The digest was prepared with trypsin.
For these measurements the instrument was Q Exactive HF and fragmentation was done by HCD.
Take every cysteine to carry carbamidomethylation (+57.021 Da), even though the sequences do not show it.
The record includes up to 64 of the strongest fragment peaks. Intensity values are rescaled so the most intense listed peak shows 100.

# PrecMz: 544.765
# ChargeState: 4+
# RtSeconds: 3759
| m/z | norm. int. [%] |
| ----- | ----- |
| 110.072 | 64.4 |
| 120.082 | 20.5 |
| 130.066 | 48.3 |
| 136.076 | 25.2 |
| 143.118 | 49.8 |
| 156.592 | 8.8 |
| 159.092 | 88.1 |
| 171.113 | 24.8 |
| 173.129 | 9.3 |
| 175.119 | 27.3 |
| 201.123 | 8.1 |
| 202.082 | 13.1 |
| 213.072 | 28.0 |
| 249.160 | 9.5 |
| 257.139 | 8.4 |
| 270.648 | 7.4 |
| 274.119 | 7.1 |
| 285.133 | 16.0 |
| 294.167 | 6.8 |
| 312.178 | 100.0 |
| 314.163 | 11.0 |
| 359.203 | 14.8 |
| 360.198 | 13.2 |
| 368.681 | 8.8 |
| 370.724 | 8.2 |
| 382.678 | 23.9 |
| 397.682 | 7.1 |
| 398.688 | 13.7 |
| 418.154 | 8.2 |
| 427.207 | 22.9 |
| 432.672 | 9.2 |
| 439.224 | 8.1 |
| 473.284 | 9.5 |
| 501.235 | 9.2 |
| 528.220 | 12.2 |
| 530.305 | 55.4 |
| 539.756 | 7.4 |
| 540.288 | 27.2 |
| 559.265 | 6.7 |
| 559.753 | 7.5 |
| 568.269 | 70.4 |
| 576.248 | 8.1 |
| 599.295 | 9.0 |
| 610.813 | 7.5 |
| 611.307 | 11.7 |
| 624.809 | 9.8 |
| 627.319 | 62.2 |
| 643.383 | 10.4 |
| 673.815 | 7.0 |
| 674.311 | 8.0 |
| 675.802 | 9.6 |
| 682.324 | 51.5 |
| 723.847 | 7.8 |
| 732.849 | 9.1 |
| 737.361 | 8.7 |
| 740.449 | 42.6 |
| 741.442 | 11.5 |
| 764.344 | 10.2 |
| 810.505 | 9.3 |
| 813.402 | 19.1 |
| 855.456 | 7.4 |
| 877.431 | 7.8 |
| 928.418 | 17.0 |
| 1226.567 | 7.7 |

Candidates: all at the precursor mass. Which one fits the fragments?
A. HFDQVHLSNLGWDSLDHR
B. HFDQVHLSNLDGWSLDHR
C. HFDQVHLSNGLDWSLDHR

Candidate C, HFDQVHLSNGLDWSLDHR.

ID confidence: 0.99
Peak identities:
110.072 → Imm-H
120.082 → Imm-F
143.118 → internal GL-CO
156.592 → y2 2+
159.092 → Imm-W
171.113 → internal GL
173.129 → internal LS-CO
175.119 → y1
201.123 → internal LS
202.082 → internal SN
257.139 → a2
270.648 → y4 2+
274.119 → internal WS
285.133 → b2
294.167 → y2-H2O
312.178 → y2
314.163 → y5 2+
382.678 → b6 2+
398.688 → y6-NH3 2+
427.207 → y3
439.224 → b7 2+
528.220 → b4
539.756 → b9 2+
540.288 → y4
559.265 → b10-H2O 2+
559.753 → b10-NH3 2+
568.269 → b10 2+
624.809 → b11 2+
627.319 → y5
673.815 → b12-NH3 2+
674.311 → b12-NH3 2+ M+1
682.324 → b12 2+
764.344 → b6
813.402 → y6
877.431 → b7
928.418 → y7